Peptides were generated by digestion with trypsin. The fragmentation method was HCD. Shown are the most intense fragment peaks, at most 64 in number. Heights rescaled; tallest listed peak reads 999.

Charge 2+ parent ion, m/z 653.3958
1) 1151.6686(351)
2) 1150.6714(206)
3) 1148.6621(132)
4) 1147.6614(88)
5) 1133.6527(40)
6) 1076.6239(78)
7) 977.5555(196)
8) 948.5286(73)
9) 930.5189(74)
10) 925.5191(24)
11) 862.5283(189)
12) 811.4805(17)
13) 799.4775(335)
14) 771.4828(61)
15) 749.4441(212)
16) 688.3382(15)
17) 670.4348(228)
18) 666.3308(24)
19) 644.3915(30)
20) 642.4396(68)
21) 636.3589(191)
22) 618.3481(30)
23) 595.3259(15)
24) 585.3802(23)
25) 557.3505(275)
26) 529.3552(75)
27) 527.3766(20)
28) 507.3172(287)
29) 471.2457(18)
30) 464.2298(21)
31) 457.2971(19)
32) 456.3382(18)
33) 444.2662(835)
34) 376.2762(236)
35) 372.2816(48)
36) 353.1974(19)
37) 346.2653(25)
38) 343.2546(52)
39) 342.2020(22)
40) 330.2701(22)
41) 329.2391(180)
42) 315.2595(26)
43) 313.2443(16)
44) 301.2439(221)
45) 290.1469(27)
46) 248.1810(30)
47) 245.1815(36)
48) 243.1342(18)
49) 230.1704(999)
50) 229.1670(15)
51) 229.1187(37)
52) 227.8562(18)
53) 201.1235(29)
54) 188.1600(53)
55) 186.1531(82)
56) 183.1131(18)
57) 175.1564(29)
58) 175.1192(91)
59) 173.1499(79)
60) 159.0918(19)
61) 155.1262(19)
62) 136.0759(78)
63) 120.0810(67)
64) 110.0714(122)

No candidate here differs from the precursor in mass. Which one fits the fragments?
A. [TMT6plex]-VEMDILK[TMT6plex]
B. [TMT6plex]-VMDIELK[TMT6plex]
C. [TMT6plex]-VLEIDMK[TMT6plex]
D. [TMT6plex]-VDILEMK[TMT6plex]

Choose D, [TMT6plex]-VDILEMK[TMT6plex]. Matching the b and y ions to the spectrum gives 4 for A, 4 for B, 6 for C and 12 for D.

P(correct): 0.99
Fragment matches:
201.1235 → DI-CO internal
229.1187 → DI internal
230.1704 → cleaved tag
243.1342 → LE internal
301.2439 → a1
329.2391 → b1
342.2020 → DIL internal
376.2762 → y1
444.2662 → b2
471.2457 → DILE internal
507.3172 → y2
529.3552 → a3
557.3505 → b3
618.3481 → y3-H2O
636.3589 → y3
642.4396 → a4
644.3915 → parent-H2O++
670.4348 → b4
749.4441 → y4
771.4828 → a5
799.4775 → b5
862.5283 → y5
930.5189 → b6
977.5555 → y6